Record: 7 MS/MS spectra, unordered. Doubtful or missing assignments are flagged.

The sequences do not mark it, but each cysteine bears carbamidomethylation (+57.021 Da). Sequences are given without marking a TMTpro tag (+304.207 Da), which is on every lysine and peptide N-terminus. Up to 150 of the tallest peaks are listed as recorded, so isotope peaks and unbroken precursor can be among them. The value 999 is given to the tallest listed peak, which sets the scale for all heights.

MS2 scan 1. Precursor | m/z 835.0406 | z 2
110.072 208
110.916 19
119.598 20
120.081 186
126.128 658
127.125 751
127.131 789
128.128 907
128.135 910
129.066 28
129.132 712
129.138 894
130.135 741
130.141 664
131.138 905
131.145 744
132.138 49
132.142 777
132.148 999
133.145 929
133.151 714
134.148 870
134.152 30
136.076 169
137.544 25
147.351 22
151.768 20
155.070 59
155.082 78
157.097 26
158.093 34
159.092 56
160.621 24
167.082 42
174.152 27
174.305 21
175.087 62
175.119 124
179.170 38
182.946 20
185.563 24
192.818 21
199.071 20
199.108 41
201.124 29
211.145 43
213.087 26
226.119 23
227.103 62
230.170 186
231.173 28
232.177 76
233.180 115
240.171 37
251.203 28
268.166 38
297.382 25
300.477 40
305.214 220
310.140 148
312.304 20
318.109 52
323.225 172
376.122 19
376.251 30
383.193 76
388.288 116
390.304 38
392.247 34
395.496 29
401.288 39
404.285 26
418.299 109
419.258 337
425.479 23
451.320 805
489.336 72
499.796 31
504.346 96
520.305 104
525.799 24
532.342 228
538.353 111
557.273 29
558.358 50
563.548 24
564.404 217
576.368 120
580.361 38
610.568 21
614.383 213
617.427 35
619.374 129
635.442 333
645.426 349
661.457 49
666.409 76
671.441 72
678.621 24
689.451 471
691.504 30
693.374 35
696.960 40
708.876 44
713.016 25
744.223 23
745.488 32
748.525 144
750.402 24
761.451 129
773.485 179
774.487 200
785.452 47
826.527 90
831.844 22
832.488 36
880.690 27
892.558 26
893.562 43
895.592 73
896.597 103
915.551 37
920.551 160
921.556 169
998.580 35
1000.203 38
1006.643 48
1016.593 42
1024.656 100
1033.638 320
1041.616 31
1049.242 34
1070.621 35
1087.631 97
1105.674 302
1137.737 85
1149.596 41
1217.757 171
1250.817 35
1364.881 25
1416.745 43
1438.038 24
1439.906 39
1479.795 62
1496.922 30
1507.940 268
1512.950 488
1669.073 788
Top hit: NILQFIAIK isolated at M+1 (0.99)
Precursor neutral mass: 1668.067 Da (M+1 peak)
Assignments:
y1	451.320
y2	564.404
y3	635.442
y4	748.525
y5	895.592
b1	419.258
b2	532.342
b3	645.426
b4	773.485
b5	920.551
b6	1033.638
b8	1217.757
a2	504.346
a3	617.427
a4	745.488
a5	892.558
immonium F	120.081
whole tag	305.214
tag reporter	126.128
tag reporter	127.125
tag reporter	127.131
tag reporter	128.128
tag reporter	128.135
tag reporter	129.132
tag reporter	129.138
tag reporter	130.135
tag reporter	130.141
tag reporter	131.138
tag reporter	131.145
tag reporter	132.138
tag reporter	132.142
tag reporter	132.148
tag reporter	133.145
tag reporter	133.151
tag reporter	134.148
tag reporter	134.152
b4 iso1	774.487
a5 iso1	893.562
y5 iso1	896.597
b5 iso1	921.556

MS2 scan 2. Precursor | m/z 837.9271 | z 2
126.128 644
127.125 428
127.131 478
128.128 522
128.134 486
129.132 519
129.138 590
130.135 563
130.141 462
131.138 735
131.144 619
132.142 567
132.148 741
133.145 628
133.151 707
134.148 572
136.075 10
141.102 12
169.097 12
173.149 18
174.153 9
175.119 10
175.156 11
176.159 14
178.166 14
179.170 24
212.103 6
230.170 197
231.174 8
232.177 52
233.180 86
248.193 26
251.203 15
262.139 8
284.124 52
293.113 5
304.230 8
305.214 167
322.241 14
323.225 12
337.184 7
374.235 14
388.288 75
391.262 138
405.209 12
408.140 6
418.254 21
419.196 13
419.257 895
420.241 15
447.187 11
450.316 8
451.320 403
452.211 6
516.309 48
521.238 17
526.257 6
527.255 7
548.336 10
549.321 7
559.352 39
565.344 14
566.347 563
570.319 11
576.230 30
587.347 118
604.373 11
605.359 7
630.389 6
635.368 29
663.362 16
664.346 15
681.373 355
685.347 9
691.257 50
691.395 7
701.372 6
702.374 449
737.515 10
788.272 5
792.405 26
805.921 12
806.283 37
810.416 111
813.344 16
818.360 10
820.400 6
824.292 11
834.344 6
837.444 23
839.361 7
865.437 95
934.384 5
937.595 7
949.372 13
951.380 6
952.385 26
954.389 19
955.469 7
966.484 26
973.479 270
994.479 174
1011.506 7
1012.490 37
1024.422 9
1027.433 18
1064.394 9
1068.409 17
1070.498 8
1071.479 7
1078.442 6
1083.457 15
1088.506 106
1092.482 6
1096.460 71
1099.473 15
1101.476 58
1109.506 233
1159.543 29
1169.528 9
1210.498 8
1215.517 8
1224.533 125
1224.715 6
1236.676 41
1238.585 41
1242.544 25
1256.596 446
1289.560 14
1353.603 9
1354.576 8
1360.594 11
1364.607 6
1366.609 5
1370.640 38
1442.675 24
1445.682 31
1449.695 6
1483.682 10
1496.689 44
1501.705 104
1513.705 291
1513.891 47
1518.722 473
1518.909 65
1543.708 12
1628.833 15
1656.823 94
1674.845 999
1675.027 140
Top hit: NPADYEN[+0.9840]DK (0.99)
Precursor neutral mass: 1673.840 Da
Assignments:
y1	451.320
y2	566.347
y3	681.373
y4	810.416
y5	973.479
y6	1088.506
y7	1159.543
y8	1256.596
b1	419.257
b2	516.309
b3	587.347
b4	702.374
b5	865.437
b6	994.479
b7	1109.506
b8	1224.533
y2-H2O	548.336
y2-NH3	549.321
y3-H2O	663.362
y3-NH3	664.346
y4-H2O	792.405
y5-H2O	955.469
y6-H2O	1070.498
y6-NH3	1071.479
y8-H2O	1238.585
b3-NH3	570.319
b4-NH3	685.347
b7-NH3	1092.482
a1	391.262
a3	559.352
a5	837.444
a6	966.484
parent	1674.845
int(PA-CO)	141.102
int(PA)	169.097
int(PAD)	284.124
int(YE)	293.113
int(DYE)	408.140
int(PADY)	447.187
int(PADYE)	576.230
int(PADYEN[+0.9840])	691.257
immonium Y	136.075
whole tag	305.214
tag reporter	126.128
tag reporter	127.125
tag reporter	127.131
tag reporter	128.128
tag reporter	128.134
tag reporter	129.132
tag reporter	129.138
tag reporter	130.135
tag reporter	130.141
tag reporter	131.138
tag reporter	131.144
tag reporter	132.142
tag reporter	132.148
tag reporter	133.145
tag reporter	133.151
tag reporter	134.148

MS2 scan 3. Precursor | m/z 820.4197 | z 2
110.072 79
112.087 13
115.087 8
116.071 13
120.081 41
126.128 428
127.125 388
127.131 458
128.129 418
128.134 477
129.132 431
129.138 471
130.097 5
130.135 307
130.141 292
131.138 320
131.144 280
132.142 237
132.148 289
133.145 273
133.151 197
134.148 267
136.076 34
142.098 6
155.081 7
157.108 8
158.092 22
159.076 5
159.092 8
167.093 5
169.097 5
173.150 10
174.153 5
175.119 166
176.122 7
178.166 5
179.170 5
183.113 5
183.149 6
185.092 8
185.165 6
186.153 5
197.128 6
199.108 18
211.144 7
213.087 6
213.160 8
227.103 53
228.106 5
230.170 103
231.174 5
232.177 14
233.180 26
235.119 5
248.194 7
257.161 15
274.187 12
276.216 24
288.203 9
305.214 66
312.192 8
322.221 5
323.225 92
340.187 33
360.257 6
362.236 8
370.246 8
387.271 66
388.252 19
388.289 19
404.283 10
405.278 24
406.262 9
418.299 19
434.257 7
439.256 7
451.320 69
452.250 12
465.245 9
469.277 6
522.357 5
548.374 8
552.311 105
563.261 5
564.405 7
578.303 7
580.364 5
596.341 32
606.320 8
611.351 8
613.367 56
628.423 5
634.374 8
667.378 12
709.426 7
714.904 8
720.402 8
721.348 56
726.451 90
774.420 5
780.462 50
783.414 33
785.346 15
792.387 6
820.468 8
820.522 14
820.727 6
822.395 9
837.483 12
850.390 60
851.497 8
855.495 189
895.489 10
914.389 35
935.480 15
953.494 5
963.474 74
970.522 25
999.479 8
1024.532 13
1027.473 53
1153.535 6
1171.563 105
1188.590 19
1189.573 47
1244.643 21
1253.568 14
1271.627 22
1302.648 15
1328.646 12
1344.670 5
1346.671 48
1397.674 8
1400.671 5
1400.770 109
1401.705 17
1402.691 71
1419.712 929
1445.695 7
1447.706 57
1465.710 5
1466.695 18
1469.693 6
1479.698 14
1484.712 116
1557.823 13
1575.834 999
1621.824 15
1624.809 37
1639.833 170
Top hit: M[+15.9949]W[+31.9898]DELPEIVR (0.90)
Precursor neutral mass: 1638.825 Da
Assignments:
y1	175.119
y2	274.187
y3	387.271
y5	613.367
y6	726.451
y7	855.495
y8	970.522
y9	1188.590
b1	452.250
b3	785.346
b4	914.389
b5	1027.473
b7	1253.568
b9	1465.710
y1-H2O	157.108
y1-NH3	158.092
y2-NH3	257.161
y3-NH3	370.246
y5-NH3	596.341
y6-NH3	709.426
y7-H2O	837.483
y8-NH3	953.494
y9-NH3	1171.563
b2-CH4SO	606.320
b3-CH4SO	721.348
b4-CH4SO	850.390
b5-CH4SO	963.474
b7-CH4SO	1189.573
b8-CH4SO	1302.648
b9-H2O	1447.706
a5	999.479
parent	1639.833
int(ELP)	340.187
int(PEIV)	439.256
immonium R-NH3	112.087
immonium W	159.092
whole tag	305.214
tag reporter	126.128
tag reporter	127.125
tag reporter	127.131
tag reporter	128.129
tag reporter	128.134
tag reporter	129.132
tag reporter	129.138
tag reporter	130.135
tag reporter	130.141
tag reporter	131.138
tag reporter	131.144
tag reporter	132.142
tag reporter	132.148
tag reporter	133.145
tag reporter	133.151
tag reporter	134.148
y1 iso1	176.122

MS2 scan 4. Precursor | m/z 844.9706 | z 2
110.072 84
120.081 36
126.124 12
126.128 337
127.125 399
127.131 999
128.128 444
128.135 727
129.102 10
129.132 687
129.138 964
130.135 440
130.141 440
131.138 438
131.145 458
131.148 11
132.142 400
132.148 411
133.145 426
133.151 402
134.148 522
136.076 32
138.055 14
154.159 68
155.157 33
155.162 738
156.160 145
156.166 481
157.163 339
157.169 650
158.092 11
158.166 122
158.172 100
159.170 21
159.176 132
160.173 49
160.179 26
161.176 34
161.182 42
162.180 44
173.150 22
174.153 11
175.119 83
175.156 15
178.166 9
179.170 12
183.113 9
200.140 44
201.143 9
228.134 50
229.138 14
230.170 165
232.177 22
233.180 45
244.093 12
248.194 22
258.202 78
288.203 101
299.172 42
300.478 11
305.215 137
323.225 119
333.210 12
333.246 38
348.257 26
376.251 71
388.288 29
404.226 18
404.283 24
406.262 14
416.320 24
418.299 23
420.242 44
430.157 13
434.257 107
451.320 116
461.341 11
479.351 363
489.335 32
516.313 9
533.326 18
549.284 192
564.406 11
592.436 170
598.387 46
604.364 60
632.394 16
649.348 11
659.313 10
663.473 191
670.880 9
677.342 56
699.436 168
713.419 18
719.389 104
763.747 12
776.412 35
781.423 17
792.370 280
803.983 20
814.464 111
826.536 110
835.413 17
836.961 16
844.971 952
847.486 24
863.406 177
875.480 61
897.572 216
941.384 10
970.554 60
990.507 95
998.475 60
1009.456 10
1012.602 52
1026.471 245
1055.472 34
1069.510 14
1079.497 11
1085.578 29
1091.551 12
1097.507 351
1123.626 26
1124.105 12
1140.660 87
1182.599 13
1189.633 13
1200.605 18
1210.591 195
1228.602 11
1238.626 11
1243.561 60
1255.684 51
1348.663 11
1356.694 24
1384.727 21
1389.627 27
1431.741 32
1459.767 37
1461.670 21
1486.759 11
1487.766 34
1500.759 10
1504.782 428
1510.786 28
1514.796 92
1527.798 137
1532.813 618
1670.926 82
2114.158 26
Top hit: AIDDGVN[+0.9840]TFK (0.90)
Precursor neutral mass: 1687.927 Da
Assignments:
y1	451.320
y2	598.387
y3	699.436
y4	814.464
y6	970.554
y7	1085.578
y8	1200.605
b1	376.251
b2	489.335
b3	604.364
b4	719.389
b5	776.412
b6	875.480
b7	990.507
b8	1091.551
b9	1238.626
y8-H2O	1182.599
a1	348.257
a2	461.341
a6	847.486
parent^2	844.971
immonium F	120.081
whole tag	305.215
tag reporter	126.124
tag reporter	126.128
tag reporter	127.125
tag reporter	127.131
tag reporter	128.128
tag reporter	128.135
tag reporter	129.132
tag reporter	129.138
tag reporter	130.135
tag reporter	130.141
tag reporter	131.138
tag reporter	131.145
tag reporter	131.148
tag reporter	132.142
tag reporter	132.148
tag reporter	133.145
tag reporter	133.151
tag reporter	134.148

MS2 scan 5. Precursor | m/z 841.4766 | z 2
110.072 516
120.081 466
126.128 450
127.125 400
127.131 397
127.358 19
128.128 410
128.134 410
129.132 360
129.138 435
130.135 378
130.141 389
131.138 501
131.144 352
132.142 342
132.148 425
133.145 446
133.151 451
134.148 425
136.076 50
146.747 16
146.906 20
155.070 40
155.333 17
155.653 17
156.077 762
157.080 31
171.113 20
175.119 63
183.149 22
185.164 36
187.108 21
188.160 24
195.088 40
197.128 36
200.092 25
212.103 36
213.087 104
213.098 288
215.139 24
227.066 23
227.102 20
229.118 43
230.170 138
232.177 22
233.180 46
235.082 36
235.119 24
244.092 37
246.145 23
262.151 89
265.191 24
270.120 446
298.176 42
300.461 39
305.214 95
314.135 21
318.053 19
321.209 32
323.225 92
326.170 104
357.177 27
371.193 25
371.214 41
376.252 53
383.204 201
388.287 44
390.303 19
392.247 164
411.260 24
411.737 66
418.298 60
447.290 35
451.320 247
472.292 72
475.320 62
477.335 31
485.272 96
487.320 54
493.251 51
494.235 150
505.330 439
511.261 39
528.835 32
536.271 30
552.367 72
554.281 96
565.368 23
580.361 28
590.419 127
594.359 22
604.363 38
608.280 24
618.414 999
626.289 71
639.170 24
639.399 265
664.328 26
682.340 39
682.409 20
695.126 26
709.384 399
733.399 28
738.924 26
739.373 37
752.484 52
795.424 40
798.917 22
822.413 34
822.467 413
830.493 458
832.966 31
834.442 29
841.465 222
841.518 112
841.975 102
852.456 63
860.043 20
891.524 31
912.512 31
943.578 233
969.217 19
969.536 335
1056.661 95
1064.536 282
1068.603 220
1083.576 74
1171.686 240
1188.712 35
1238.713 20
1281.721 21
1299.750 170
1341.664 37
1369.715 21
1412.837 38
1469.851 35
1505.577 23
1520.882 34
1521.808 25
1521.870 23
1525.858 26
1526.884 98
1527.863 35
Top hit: SLIPDILDQLGGH (0.99)
Precursor neutral mass: 1680.939 Da
Assignments:
y1	156.077
y2	213.098
y3	270.120
y4	383.204
y5	511.261
y6	626.289
y7	739.373
y8	852.456
y10	1064.536
b1	392.247
b2	505.330
b3	618.414
b5	830.493
b6	943.578
b7	1056.661
b8	1171.686
b9	1299.750
b10	1412.837
b11	1469.851
b12	1526.884
y2-H2O	195.088
y5-NH3	494.235
y6-H2O	608.280
y8-H2O	834.442
b2-H2O	487.320
a2	477.335
a3	590.419
parent-NH3^2	832.966
int(LG)	171.113
int(PD)	213.087
int(DI)	229.118
int(DQ)	244.092
int(IPD)	326.170
int(LDQ)	357.177
int(PDILD)	554.281
int(PDILDQ)	682.340
immonium H	110.072
whole tag	305.214
tag reporter	126.128
tag reporter	127.125
tag reporter	127.131
tag reporter	128.128
tag reporter	128.134
tag reporter	129.132
tag reporter	129.138
tag reporter	130.135
tag reporter	130.141
tag reporter	131.138
tag reporter	131.144
tag reporter	132.142
tag reporter	132.148
tag reporter	133.145
tag reporter	133.151
tag reporter	134.148
y1 iso1	157.080

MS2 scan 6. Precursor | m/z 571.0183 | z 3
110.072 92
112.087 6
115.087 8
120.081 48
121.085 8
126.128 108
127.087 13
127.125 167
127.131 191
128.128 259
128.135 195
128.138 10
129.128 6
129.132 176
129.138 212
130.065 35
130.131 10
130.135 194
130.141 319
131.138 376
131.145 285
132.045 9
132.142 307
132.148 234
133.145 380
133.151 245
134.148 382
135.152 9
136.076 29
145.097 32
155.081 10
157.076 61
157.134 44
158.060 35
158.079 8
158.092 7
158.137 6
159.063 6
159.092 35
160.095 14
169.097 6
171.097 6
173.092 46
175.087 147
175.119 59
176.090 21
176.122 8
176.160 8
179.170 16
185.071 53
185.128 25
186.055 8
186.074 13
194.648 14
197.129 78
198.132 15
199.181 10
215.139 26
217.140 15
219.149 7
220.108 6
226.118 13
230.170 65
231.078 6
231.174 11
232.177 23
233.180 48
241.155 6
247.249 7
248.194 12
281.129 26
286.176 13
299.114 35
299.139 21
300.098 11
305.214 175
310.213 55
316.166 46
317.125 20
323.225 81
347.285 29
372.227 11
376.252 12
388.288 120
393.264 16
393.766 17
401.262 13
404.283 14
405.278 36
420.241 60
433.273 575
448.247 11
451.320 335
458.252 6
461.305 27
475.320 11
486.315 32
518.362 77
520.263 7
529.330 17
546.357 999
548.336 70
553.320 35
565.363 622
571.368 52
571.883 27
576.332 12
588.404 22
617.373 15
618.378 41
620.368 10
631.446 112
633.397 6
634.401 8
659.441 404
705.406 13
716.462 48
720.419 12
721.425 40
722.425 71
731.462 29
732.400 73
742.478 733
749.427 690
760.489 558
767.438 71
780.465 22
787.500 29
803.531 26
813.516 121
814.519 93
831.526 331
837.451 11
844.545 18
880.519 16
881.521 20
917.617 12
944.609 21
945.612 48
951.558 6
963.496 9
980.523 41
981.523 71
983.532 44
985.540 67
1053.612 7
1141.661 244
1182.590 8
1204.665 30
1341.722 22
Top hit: QLITALW[+15.9949]NK (0.90)
Precursor neutral mass: 1710.033 Da
Assignments:
y1	451.320
y2	565.363
y3	767.438
y4	880.519
y5	951.558
b1	433.273
b2	546.357
b3	659.441
b4	760.489
b5	831.526
b6	944.609
y2-NH3	548.336
y3-H2O	749.427
b2-NH3	529.330
b4-H2O	742.478
b5-H2O	813.516
a1	405.278
a2	518.362
a3	631.446
a5	803.531
int(TA-CO)	145.097
int(TA-H2O)	155.081
int(AL-CO)	157.134
int(TA)	173.092
int(AL)	185.128
int(IT-H2O)	197.129
int(IT)	215.139
int(ITA)	286.176
int(LW[+15.9949])	316.166
int(W[+15.9949]N)	317.125
immonium W	159.092
whole tag	305.214
tag reporter	126.128
tag reporter	127.125
tag reporter	127.131
tag reporter	128.128
tag reporter	128.135
tag reporter	128.138
tag reporter	129.128
tag reporter	129.132
tag reporter	129.138
tag reporter	130.131
tag reporter	130.135
tag reporter	130.141
tag reporter	131.138
tag reporter	131.145
tag reporter	132.142
tag reporter	132.148
tag reporter	133.145
tag reporter	133.151
tag reporter	134.148
tag reporter	135.152
int(IT-H2O) iso1	198.132
b5-H2O iso1	814.519

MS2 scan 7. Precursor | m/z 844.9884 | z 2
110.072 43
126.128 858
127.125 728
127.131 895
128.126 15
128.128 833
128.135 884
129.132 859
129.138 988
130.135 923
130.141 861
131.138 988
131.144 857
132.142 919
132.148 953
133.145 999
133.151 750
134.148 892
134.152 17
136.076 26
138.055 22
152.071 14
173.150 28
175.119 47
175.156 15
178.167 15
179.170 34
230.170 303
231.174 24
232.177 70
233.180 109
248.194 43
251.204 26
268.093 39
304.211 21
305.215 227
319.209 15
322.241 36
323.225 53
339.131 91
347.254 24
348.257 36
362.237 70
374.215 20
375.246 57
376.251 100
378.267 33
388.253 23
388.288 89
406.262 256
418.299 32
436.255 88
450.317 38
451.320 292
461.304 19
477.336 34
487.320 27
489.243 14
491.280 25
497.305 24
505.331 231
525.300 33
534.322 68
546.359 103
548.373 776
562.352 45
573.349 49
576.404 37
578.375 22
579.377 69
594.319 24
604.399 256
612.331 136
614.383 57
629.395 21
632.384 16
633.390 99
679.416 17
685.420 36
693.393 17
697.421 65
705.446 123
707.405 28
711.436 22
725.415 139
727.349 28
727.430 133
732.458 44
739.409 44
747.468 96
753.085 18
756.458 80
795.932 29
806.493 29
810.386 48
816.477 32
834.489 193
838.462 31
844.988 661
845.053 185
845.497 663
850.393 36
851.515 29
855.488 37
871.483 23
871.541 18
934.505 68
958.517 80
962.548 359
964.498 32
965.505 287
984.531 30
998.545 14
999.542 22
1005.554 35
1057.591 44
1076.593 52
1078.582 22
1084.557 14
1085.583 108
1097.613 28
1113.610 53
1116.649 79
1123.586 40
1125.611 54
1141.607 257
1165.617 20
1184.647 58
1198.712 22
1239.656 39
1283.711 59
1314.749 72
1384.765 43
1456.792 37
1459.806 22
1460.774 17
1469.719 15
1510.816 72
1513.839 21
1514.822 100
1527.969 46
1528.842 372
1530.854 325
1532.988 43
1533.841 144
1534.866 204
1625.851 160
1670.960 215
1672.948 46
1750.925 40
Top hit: no confident match
Precursor neutral mass: 1687.962 Da

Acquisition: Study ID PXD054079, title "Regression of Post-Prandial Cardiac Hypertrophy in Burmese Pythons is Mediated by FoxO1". The sample derives from Python bivittatus. The study asks how post-prandial cardiac hypertrophy in Burmese pythons regresses during fasting after a meal. Python ventricular tissue from several feeding timepoints (2 pythons per timepoint, 2 preparations per ventricle) was profiled by TMT-based proteomics alongside transcriptomics, and FoxO1 function was tested in cultured cardiomyocytes treated with post-fed python plasma. Enzyme used for proteolysis: trypsin. Acquisition instrument: Q Exactive HF-X. The peak lists were processed by MaxQuant, which moves fragments of known charge to their 1+ m/z.